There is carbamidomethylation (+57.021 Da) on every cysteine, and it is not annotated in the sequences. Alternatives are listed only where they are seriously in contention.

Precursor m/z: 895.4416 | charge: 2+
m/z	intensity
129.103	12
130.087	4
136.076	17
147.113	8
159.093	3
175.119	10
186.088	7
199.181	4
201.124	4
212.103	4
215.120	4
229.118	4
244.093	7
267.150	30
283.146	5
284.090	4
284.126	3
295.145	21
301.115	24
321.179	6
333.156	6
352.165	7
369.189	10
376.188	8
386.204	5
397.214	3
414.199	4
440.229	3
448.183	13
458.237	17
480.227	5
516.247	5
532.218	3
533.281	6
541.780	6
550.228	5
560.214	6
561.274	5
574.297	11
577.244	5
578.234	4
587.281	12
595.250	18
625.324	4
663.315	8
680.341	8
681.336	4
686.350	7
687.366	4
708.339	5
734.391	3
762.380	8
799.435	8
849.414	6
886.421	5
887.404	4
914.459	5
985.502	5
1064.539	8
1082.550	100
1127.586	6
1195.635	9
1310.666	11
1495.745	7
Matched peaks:
  147.113 y1
  321.179 y3
  458.237 y4
  587.281 y5
  686.350 y6
  799.435 y7
  914.459 y8
  985.502 y9
  1082.550 y10
  541.780 y10^2+
  1195.635 y11
  1310.666 y12
  1495.745 y14
  295.145 b2
  352.165 b3
  480.227 b4
  595.250 b5
  708.339 b6
  129.103 y1-H2O
  130.087 y1-NH3
  440.229 y4-H2O
  1064.539 y10-H2O
  577.244 b5-H2O
  267.150 a2
  680.341 a6
  186.088 int GQ
  201.124 int DI-CO
  229.118 int DI
  244.093 int QD
  284.126 int PAD
  301.115 int GQD
  333.156 int FGQ
  414.199 int GQDI
  448.183 int FGQD
  625.324 int PADIVE
Best hit: FFGQDIPADIVEHSSK
Confidence in the match: near certain, 99%
Alternative assignments: -
Modifications: none | Formula: C81H120N20O26 | Calculated mass: 1788.8683 Da | Mass error: +0.2 ppm | Explained intensity: 71% | Bonds covered: 13 of 15 | Protein match: Uncharacterized protein (Esi_0357_0021, D7FZ85) | Position in protein: 140-155 | Taxon: Ectocarpus siliculosus | Precursor neutral mass: 1788.869 Da | Stretches of unproven order: none

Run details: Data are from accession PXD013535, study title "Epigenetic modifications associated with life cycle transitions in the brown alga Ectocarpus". The sample is from Ectocarpus siliculosus. Recorded for this sample: strain: Ec32; material: histones from isolated nuclei; extract: acid-extracted histones, SDS-PAGE gel band, protease digest. Enzyme: trypsin. The fragmentation method was HCD, and the measurements were made on Q Exactive HF-X.